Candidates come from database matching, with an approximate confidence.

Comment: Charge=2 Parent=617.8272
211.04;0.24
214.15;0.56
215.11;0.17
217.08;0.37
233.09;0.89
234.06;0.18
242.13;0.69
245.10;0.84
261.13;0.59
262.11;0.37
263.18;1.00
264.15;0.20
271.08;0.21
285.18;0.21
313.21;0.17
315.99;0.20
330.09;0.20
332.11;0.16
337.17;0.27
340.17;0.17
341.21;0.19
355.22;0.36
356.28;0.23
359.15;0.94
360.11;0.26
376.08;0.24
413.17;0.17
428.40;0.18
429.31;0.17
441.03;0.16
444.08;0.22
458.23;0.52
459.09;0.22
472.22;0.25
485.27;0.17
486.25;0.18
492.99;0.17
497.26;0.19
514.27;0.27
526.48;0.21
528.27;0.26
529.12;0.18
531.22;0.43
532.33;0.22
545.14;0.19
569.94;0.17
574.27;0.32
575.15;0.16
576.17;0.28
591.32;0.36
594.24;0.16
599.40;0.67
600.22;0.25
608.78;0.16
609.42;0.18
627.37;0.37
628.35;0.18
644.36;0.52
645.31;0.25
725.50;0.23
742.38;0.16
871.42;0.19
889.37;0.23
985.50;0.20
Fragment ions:
y2: 233.09
y5: 591.32
b2: 261.13
b5: 531.22
b6: 644.36
y3-NH3: 330.09
b5-NH3: 514.27
b6-NH3: 627.37
b8-NH3: 871.42
b9-NH3: 985.50
a3: 332.11
parent-H2O^2: 608.78
b6-NH3 13C: 628.35
b6 13C: 645.31
Candidates, best first: {"LFVGNLPFNVD": "99%"}
Formula: C59H87N13O16
Calculated monoisotopic mass: 1233.6394 Da
Matched intensity: 25%
Bonds covered: 4 of 10
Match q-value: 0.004
Observed mass: 1233.640 Da
Order not fixed by the main ion series: L1-F2, V3-N5, P7-N9, V10-D11

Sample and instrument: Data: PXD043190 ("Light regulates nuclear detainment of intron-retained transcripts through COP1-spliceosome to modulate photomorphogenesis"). The sample under study is from Arabidopsis thaliana. The study asks how light and the E3 ligase COP1 control intron retention and nuclear detainment of intron-retained transcripts through the spliceosome during Arabidopsis seedling photomorphogenesis. For this proteomics part, tagged dominant cop1-6 suppressor proteins (DCS1–DCS6) were immunoprecipitated from overexpression lines, and co-purified proteins were identified to define the DCS interactomes and their links to the spliceosome. Conditions of this sample: genotype: DCS5 overexpression (YFP tag); treatment: immunoprecipitation bait DCS5 (YFP tag). enzyme=trypsin. Instrument used: Orbitrap Fusion. Fragmentation used: HCD. MS2 resolution: low (0.5 m/z tolerance).